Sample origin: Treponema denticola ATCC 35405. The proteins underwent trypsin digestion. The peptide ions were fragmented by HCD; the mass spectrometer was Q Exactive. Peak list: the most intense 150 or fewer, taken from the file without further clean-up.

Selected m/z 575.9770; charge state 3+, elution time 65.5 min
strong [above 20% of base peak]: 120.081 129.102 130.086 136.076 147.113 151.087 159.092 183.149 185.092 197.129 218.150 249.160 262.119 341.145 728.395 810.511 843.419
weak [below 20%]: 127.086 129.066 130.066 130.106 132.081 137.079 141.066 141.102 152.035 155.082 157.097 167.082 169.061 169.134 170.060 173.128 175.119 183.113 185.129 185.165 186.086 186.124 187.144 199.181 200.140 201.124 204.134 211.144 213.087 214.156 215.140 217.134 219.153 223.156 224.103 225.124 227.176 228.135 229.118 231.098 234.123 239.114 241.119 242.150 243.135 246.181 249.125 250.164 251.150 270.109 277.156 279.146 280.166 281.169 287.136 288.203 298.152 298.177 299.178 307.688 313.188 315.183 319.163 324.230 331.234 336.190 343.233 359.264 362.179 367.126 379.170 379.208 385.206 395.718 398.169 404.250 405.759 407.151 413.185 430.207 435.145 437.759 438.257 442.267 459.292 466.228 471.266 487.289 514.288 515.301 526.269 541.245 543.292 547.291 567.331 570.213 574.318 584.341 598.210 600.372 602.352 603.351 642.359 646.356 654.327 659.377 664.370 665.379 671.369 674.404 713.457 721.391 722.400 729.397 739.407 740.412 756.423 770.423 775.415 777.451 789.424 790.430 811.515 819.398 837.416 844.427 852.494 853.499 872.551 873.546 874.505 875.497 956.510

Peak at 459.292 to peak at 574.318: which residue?
For a gap of 115.026, the match is aspartate (D), with residue mass 115.027.

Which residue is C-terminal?
Lysine, symbol K.

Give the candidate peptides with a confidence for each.
WKDIVQLDGPDQLAK
Reliability: secure

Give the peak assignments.
y1-H2O 129.102
y1-NH3 130.086
y1-H2O 13C 130.106
y1 147.113
Imm-W 159.092
y2-H2O 200.140
y2-NH3 201.124
y2 218.150
y2 13C 219.153
int DGP 270.109
y5-NH3^2+ 279.146
b2-NH3 298.152
int QLA 313.188
b2 315.183
y3 331.234
y6^2+ 336.190
int PDQ 341.145
int GPDQ 398.169
b3-NH3 413.185
b3 430.207
y4-NH3 442.267
y4 459.292
b4-NH3 526.269
b4 543.292
y5 574.318
b5 642.359
y6 671.369
y7 728.395
y7 13C 729.397
b6 770.423
y8 843.419
y8 13C 844.427
y9 956.510

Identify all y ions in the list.
y1, y2, y3, y4, y5, y6, y7, y8 and y9.

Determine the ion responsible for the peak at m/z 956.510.
m/z 956.510 is y9: the last 9 residues (LDGPDQLAK), charge 1+.

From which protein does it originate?
site-specific DNA-methyltransferase (adenine-specific) (hsdM-2, Q73J30), residues 67 to 81.